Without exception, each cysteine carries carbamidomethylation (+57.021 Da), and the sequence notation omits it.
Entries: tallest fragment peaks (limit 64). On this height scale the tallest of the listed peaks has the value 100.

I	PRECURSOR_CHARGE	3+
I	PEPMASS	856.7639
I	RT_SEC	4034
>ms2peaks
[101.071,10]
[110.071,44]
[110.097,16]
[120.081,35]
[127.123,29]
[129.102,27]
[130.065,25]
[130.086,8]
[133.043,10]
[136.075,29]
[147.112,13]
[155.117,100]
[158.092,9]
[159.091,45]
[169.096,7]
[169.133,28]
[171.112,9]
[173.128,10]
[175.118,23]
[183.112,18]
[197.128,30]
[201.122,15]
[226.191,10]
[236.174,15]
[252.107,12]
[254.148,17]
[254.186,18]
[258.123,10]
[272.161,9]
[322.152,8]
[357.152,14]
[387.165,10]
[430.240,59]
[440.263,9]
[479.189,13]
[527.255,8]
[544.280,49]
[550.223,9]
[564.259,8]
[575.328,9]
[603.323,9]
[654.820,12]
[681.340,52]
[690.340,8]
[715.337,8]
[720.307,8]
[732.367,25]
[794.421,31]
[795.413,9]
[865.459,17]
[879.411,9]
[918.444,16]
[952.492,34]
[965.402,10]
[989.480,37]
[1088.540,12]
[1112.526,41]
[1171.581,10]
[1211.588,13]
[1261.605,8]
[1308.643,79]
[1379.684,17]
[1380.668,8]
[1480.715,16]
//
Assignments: {"y1+": 175.118, "y4+": 430.240, "y5+": 544.280, "y6+": 681.340, "y7+": 794.421, "y8+": 865.459, "y9+": 952.492, "y10+": 1112.526, "y11+": 1211.588, "y12+": 1308.643, "y12++": 654.820, "y13+": 1379.684, "y13++": 690.340, "y14+": 1480.715, "b1+": 155.117, "b2+": 254.186, "b3+": 440.263, "b4+": 603.323, "b5+": 732.367, "b6+": 918.444, "b7+": 989.480, "b8+": 1088.540, "y1-NH3+": 158.092, "y5-NH3+": 527.255, "b2-H2O+": 236.174, "b5-NH3+": 715.337, "b9-H2O+": 1171.581, "b15-NH3++": 879.411, "a1+": 127.123, "a2+": 226.191, "a4+": 575.328, "internal-AP": 169.096, "internal-PV-CO": 169.133, "internal-AV": 171.112, "internal-VT-CO": 173.128, "internal-VT-H2O": 183.112, "internal-PV": 197.128, "internal-VT": 201.122, "internal-HN": 252.107, "internal-AVT-H2O": 254.148, "internal-WA": 258.123, "internal-AVT": 272.161, "internal-EWA": 387.165, "internal-WYE": 479.189, "internal-YEWA": 550.223, "Imm-H": 110.071, "Imm-C(cam)": 133.043, "Imm-Y": 136.075, "Imm-W": 159.091}
Candidates:
1. (+26.02)-KVWYEWAVTAPVCSAIHNPTGR: fairly high
Calculated monoisotopic mass: 2567.2743 Da
From protein: Protein arginine N-methyltransferase 5 (PRMT5, O14744)
Organism: Homo sapiens
Measured neutral mass: 2567.270 Da

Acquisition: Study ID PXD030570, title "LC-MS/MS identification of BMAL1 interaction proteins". Taxonomy: Homo sapiens. The study examines how the circadian clock protein BMAL1 protects primate mesenchymal progenitor cells from aging by stabilizing heterochromatin and silencing LINE1. This dataset identifies BMAL1-interacting proteins by pull-down with BMAL1 as bait compared with a luciferase (Luc) control, followed by LC-MS/MS. The protease used was trypsin. Which instrument and fragmentation? Q Exactive and HCD.